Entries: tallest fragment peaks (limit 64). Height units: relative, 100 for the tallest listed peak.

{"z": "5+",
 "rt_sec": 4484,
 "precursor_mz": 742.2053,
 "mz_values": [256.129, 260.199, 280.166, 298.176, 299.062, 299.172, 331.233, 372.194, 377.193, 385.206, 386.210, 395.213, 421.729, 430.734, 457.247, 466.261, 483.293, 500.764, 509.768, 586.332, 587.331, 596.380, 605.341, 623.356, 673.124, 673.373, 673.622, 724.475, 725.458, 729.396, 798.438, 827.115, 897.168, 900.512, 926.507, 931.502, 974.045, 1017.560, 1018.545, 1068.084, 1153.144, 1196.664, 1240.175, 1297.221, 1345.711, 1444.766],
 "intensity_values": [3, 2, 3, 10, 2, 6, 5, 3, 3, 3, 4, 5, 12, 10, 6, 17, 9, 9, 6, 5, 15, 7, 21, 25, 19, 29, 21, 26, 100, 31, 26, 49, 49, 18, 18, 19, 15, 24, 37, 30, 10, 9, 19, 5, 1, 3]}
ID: LPHASVPSAASPLSSGLTSFTLKPDGTRVLPNFVSR (90%)
Modifications: none; Formula: C166H268N46O50; Bonds covered: 14 of 35; Species: Mus musculus; Residues the ladder does not order: L1-V6, P7-S8, P12-L13, G16-L17, T21-K23, P24-D25, G26-R36
Peak labels:
ion	m/z
y25+++	897.168
y23+++	827.115
b11	1018.545
y13++	729.396
y19++	1068.084
y11++	623.356
y18++	1017.560
b6	605.341
b10	931.502
y23++	1240.175
y16++	900.512
b6-H2O	587.331
y17++	974.045
b9-H2O++	421.729
b9++	430.734
internal SPL	298.176
y21++	1153.144
b11-H2O++	500.764
y22++	1196.664
b11++	509.768
b10-H2O++	457.247
y10-NH3++	586.332
b8++	395.213
b8-H2O++	386.210
internal SPL-H2O	280.166
internal SPLS	385.206
internal PSA	256.129

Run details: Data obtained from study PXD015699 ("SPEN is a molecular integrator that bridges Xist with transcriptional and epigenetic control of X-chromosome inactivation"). This one is from Mus musculus. The digestion used trypsin. Acquisition details: instrument Q Exactive HF-X, fragmentation HCD.